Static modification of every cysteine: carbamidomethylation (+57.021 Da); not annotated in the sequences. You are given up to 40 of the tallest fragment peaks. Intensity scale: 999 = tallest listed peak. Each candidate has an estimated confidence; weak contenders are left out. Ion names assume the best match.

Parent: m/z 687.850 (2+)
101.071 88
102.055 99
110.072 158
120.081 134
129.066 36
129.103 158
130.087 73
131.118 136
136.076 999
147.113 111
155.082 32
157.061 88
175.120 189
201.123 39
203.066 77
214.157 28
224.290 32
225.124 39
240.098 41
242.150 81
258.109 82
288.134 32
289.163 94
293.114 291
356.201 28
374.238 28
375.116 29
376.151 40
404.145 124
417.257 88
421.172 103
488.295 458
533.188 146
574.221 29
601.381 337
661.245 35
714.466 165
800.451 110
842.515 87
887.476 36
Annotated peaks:
| m/z | ion |
|---|---|
| 175.120 | y1 +R |
| 289.163 | y2 +N |
| 417.257 | y3 +K |
| 488.295 | y4 +A |
| 601.381 | y5 +I |
| 714.466 | y6 +L |
| 842.515 | y7 +Q |
| 404.145 | b3 +(pyro)-QEY |
| 533.188 | b4 +E |
| 661.245 | b5 +Q |
| 376.151 | a3 |
| 214.157 | QL-CO internal |
| 240.098 | EQ-H2O internal |
| 242.150 | QL internal |
| 258.109 | EQ internal |
| 293.114 | EY internal |
| 421.172 | YEQ internal |
| 101.071 | Imm-Q |
| 102.055 | Imm-E |
| 136.076 | Imm-Y |
Likeliest peptide: (pyro)-QEYEQLIAKNR, fairly confident, 90%
Elemental formula: C60H95N17O20
Calculated monoisotopic mass: 1373.6939 Da
Species: Homo sapiens
Residues the ladder does not order: Q1-Y3

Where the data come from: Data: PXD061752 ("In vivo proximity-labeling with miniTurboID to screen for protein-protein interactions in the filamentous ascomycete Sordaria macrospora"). This sample is of Sordaria macrospora origin. Sample details: material: mycelium, biotin affinity-enriched proteins; medium: Biomalt maize medium. The peptides result from digestion with trypsin. The peptides were measured on Q Exactive HF. Multiply charged fragments may be listed at their singly charged m/z, since the data were charge-deconvoluted.